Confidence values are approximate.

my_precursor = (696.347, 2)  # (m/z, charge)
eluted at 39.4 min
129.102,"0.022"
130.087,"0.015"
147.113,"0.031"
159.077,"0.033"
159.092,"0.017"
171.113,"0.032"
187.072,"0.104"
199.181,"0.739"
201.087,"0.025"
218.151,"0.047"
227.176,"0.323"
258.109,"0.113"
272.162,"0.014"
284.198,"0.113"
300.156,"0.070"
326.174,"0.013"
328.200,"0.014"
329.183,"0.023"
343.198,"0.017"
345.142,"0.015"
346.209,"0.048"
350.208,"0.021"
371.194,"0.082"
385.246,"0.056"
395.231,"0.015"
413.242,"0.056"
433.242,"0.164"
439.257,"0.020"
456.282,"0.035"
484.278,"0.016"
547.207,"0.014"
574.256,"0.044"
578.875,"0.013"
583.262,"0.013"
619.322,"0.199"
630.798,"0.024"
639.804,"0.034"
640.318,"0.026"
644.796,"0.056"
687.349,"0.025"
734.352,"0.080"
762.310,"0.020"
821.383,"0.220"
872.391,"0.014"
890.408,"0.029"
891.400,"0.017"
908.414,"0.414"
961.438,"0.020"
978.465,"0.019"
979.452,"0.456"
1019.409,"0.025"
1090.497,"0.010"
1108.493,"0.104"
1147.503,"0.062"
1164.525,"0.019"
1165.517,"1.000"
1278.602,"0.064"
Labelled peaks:
y1-18 129.102
y1-17 130.087
y1 147.113
internal-AS 159.077
imm W 159.092
internal-LG 171.113
internal-GE 187.072
a2 199.181
internal-EA 201.087
y2 218.151
b2 227.176
internal-GEA 258.109
b3 284.198
internal-LGE 300.156
y3-18 328.200
y3-17 329.183
internal-GEAS 345.142
y3 346.209
internal-LGEA 371.194
a4 385.246
b4-18 395.231
b4 413.242
y4 433.242
a5 456.282
b5 484.278
y11-18^2+ 574.256
y11^2+ 583.262
y5 619.322
y12-18^2+ 630.798
y12^2+ 639.804
y6 734.352
y7 821.383
y8-18 890.408
y8 908.414
y9-18 961.438
y9 979.452
y10 1108.493
y11-18 1147.503
y11 1165.517
y12 1278.602
Top candidate: LLGEASSN(+0.98)WSQAK
Confidence in the match: 99%
Modifications: deamidation on N8 | Chemical formula: C60H94N16O22 | Protein match: Pleckstrin homology domain-containing family O member 1 (PLEKHO1, Q53GL0) | Position in protein: 358-370 | Organism: Homo sapiens | Observed mass: 1390.679 Da | Residues the ladder does not order: none

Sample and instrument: The biological material was derived from Homo sapiens. Protease for the digest: trypsin. For these spectra the fragmentation method was HCD.